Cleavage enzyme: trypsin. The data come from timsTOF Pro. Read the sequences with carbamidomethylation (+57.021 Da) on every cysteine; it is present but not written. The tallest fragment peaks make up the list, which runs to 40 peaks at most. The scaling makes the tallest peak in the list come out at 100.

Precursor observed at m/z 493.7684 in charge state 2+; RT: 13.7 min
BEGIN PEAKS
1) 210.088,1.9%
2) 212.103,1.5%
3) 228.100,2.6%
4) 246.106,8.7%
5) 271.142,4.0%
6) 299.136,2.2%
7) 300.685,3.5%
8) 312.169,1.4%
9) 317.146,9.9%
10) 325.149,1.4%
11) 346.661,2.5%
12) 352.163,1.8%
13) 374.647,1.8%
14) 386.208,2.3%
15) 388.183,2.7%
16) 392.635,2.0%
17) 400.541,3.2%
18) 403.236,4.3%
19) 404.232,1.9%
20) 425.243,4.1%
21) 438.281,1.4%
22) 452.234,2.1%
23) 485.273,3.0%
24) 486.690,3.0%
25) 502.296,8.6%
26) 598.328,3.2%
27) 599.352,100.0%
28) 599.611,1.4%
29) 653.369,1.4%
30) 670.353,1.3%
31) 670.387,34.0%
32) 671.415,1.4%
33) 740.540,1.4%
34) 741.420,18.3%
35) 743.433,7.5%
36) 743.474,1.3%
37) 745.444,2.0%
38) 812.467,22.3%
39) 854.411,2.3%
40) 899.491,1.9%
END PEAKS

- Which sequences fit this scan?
  SSAAAPVVER
Confidence: high

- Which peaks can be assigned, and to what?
  228.100 b3-H2O
246.106 b3
299.136 b4-H2O
317.146 b4
386.208 y3-NH3
388.183 b5
403.236 y3
425.243 internal PVVE
485.273 y4-NH3
502.296 y4
599.352 y5
653.369 y6-NH3
670.387 y6
741.420 y7
812.467 y8
899.491 y9

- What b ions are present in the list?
  b3, b4 and b5.